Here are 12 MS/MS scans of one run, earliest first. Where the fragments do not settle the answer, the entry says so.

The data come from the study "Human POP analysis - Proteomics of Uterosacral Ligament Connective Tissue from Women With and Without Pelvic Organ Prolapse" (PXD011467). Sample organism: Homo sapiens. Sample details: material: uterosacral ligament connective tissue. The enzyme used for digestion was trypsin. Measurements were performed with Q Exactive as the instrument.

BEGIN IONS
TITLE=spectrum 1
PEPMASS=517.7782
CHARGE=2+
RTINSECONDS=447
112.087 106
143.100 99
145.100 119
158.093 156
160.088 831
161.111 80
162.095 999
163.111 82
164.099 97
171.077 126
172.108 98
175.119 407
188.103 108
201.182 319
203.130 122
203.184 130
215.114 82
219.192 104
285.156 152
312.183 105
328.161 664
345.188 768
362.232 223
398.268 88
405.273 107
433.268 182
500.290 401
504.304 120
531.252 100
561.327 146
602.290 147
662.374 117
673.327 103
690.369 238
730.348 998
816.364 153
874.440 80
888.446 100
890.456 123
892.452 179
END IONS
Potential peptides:
#1 [+304.2054]-GAAGEP[+15.9949]GR - 75%
Peaks accounted for: 345.188 [y3] | 328.161 [y3-NH3] | 175.119 [y1] | 690.369 [b5] | 362.232 [b1] | 433.268 [b2] | 158.093 [y1-NH3] | 602.290 [y6] | 561.327 [b4] | 504.304 [b3] | 662.374 [a5] | 405.273 [a2] | 112.087 [imm R-NH3] | 673.327 [y7] | 531.252 [y5] | 215.114 [y2-NH3]

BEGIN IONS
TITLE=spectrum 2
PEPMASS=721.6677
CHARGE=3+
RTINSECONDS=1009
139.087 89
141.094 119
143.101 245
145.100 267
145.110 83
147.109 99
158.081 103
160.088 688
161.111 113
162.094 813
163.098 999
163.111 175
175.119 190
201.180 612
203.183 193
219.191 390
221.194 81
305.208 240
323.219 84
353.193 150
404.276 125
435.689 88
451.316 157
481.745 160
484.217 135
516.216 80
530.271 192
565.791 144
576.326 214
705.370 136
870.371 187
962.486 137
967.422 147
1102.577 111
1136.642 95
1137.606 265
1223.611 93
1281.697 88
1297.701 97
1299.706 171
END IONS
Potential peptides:
#1 [+304.2054]-ERDEAGPAPPC[+57.0215]MM[+15.9949]HSR as its M+2 isotope - 30%
#2 [+304.2054]-ERDEAGPAPPC[+57.0215]M[+15.9949]MHSR as its M+2 isotope - 25%
#3 [+304.2054]-ERDEAGPAPP[+15.9949]C[+57.0215]MMHSR as its M+2 isotope - 5%
#4 [+304.2054]-ERDEAGPAP[+15.9949]PC[+57.0215]MMHSR as its M+2 isotope - 5%
The doubt is over which residue is modified.
Peaks accounted for (best match): 530.271 [b7^2] | 175.119 [y1] | 870.371 [y7-CH4SO] | 481.745 [b6^2] | 353.193 [b3^2] | 967.422 [y8-CH4SO] | 565.791 [b8^2] | 962.486 [b6] | 484.217 [y8-CH4SO^2] | 516.216 [y8^2]

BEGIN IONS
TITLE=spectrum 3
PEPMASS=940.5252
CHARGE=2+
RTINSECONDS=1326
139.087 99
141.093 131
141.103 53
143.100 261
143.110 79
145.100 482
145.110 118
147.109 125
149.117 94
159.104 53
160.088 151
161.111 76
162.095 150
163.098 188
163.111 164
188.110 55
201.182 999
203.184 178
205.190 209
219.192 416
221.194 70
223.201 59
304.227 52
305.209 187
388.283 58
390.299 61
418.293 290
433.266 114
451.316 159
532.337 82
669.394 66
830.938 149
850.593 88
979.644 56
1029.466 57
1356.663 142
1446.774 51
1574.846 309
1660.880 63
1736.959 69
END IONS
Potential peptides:
#1 [+304.2054]-LK[+304.2054]EC[+57.0215]C[+57.0215]EK[+304.2054] as its M+1 isotope - 50%
#2 [+304.2054]-IK[+304.2054]EC[+57.0215]C[+57.0215]EK[+304.2054] as its M+1 isotope - 5%
The I/L forms fit the peaks equally well.
Peaks accounted for (best match): 418.293 [b1] | 305.209 [whole tag] | 451.316 [y1] | 850.593 [b2] | 390.299 [a1] | 1029.466 [y5] | 979.644 [b3]

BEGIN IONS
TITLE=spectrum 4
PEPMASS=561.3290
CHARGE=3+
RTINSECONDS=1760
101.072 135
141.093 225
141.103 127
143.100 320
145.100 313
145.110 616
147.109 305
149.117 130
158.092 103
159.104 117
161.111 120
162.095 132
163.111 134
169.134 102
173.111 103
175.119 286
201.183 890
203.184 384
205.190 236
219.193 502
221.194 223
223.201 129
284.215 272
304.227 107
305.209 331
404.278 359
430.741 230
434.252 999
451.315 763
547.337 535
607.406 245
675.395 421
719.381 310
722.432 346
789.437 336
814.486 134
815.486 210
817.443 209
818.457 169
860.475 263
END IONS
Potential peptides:
#1 [+304.2054]-EIQNAVN[+0.9840]GVK[+304.2054] as its M+1 isotope - 90%
Peaks accounted for: 434.252 [b1] | 451.315 [y1] | 547.337 [b2] | 675.395 [b3] | 722.432 [y4] | 789.437 [b4] | 305.209 [whole tag] | 860.475 [b5] | 607.406 [y3] | 101.072 [imm Q]

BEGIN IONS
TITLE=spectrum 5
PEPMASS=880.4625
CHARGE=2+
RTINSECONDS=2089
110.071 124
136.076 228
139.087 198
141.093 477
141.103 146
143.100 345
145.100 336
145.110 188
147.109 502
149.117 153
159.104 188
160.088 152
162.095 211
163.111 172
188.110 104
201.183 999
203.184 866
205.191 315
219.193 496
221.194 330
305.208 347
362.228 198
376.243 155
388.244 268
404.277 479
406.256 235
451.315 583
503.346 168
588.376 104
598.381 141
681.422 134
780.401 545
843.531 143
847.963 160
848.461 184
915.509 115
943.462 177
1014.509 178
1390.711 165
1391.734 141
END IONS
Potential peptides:
#1 [+304.2054]-TSTADYAM[+15.9949]FK[+304.2054] as its M+1 isotope - 99%
Peaks accounted for: 451.315 [y1] | 780.401 [b5] | 305.208 [whole tag] | 406.256 [b1] | 136.076 [imm Y] | 848.461 [p-CH4SO^2 isotope] | 1014.509 [b7] | 943.462 [b6] | 847.963 [p-CH4SO^2] | 598.381 [y2] | 681.422 [y3-CH4SO]

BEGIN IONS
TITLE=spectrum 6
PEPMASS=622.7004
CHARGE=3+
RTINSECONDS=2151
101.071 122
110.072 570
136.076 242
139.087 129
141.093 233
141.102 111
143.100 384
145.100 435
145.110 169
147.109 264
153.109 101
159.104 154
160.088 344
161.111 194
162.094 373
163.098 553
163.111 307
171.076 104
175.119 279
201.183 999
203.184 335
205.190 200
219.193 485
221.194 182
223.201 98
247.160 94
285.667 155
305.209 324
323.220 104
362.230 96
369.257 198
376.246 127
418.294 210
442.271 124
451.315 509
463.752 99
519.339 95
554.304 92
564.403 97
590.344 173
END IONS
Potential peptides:
#1 [+304.2054]-HQVEQLSSSLK[+304.2054] as its M+2 isotope - 50%
Peaks accounted for: 110.072 [imm H] | 451.315 [y1] | 305.209 [whole tag] | 285.667 [b2^2] | 442.271 [b1] | 101.071 [imm Q] | 463.752 [b5^2] | 564.403 [y2]

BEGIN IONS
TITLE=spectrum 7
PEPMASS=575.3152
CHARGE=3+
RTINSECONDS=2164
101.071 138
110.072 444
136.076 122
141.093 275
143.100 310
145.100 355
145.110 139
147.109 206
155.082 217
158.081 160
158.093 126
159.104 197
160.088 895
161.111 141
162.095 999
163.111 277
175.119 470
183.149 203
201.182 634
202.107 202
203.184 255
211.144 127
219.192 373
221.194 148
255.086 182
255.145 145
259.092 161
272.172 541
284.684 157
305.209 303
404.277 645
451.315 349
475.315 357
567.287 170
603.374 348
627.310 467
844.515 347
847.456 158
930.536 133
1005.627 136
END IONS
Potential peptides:
#1 [+304.2054]-VAQPGPLEPEEPR as its M+1 isotope - 99%
Peaks accounted for: 404.277 [b1] | 272.172 [y2] | 175.119 [y1] | 627.310 [y5] | 475.315 [b2] | 603.374 [b3] | 305.209 [whole tag] | 255.145 [y2-NH3] | 101.071 [imm Q] | 158.093 [y1-NH3]

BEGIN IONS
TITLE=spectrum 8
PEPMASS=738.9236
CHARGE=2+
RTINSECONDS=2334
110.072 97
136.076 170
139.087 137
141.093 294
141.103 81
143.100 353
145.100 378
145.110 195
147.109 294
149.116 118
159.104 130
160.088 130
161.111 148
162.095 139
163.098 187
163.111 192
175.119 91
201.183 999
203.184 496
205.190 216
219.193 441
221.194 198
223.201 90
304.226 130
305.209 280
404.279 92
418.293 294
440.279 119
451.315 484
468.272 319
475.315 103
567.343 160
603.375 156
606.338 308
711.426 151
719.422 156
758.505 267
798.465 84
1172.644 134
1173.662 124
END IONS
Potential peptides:
#1 [+304.2054]-LGQYMEK[+304.2054] - 45%
Peaks accounted for: 451.315 [y1] | 418.293 [b1] | 136.076 [imm Y] | 603.375 [b3] | 475.315 [b2]

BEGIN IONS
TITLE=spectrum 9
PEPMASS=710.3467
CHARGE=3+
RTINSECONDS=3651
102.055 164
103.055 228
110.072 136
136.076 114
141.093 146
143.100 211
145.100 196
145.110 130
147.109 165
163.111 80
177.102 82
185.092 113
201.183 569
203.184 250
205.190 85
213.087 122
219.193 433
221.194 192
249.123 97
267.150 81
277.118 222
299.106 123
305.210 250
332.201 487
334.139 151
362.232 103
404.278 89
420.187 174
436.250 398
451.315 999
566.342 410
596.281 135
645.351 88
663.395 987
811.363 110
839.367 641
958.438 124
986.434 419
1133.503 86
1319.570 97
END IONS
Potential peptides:
#1 [+304.2054]-MC[+57.0215]NEFFEGFPDK[+304.2054] - 99%
Peaks accounted for: 451.315 [y1] | 663.395 [y3] | 839.367 [b4] | 332.201 [y3^2] | 986.434 [b5] | 566.342 [y2] | 436.250 [b1] | 305.210 [whole tag] | 277.118 [int EF] | 102.055 [imm E] | 334.139 [int FEG] | 596.281 [b2] | 958.438 [a5] | 213.087 [int PD] | 185.092 [int PD-CO] | 249.123 [int EF-CO] | 1319.570 [b8] | 1133.503 [b6]

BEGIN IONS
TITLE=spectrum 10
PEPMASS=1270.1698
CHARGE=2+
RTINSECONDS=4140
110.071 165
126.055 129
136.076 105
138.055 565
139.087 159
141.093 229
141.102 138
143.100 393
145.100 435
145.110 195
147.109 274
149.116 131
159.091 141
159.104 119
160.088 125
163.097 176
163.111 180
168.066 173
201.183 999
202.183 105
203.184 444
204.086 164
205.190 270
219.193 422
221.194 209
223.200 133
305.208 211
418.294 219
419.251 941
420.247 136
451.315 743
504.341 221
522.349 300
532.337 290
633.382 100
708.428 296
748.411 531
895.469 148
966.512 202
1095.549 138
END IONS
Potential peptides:
#1 [+304.2054]-NLTDFAEQYSIQDWAK[+304.2054] as its M+2 isotope - 98%
Peaks accounted for: 419.251 [b1] | 451.315 [y1] | 748.411 [b4] | 522.349 [y2] | 708.428 [y3] | 532.337 [b2] | 504.341 [a2] | 305.208 [whole tag] | 966.512 [b6] | 895.469 [b5] | 159.091 [imm W] | 1095.549 [b7] | 136.076 [imm Y] | 633.382 [b3]

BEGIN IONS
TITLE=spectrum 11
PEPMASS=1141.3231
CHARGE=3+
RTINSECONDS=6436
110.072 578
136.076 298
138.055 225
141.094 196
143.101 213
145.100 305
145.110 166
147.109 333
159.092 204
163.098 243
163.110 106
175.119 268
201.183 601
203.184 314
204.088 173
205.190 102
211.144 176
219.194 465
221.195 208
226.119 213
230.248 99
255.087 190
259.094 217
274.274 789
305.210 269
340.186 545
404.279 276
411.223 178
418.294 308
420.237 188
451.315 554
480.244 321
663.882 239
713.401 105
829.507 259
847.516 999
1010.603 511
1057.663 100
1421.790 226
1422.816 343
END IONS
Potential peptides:
#1 [+304.2054]-VLGSSVPLEASVLVTIEPAGSVPALGVTPTVR as its M+2 isotope - 60%
Peaks accounted for: 847.516 [b6] | 340.186 [int PLE] | 1010.603 [y10] | 404.279 [b1] | 305.210 [whole tag] | 175.119 [y1] | 829.507 [b6-H2O] | 1421.790 [y15] | 226.119 [int PAG] | 411.223 [int PLEA] | 1057.663 [b8]

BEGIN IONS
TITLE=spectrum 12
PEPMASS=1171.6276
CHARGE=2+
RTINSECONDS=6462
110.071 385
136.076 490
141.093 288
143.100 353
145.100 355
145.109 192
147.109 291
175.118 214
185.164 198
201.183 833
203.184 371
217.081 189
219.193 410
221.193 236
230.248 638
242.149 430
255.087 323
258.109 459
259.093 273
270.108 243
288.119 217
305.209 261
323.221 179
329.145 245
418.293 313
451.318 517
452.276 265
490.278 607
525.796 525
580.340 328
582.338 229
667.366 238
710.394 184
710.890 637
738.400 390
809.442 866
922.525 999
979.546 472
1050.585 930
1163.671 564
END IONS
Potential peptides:
#1 [+304.2054]-FQSAAIGALQEASEAYLVGL - 90%
Peaks accounted for: 922.525 [b6] | 1050.585 [b8] | 809.442 [b5] | 1163.671 [b9] | 136.076 [imm Y] | 979.546 [b7] | 242.149 [int AIG] | 738.400 [b4] | 580.340 [b2] | 452.276 [b1] | 305.209 [whole tag] | 329.145 [int QEA] | 270.108 [int EAS-H2O] | 667.366 [b3] | 288.119 [int EAS]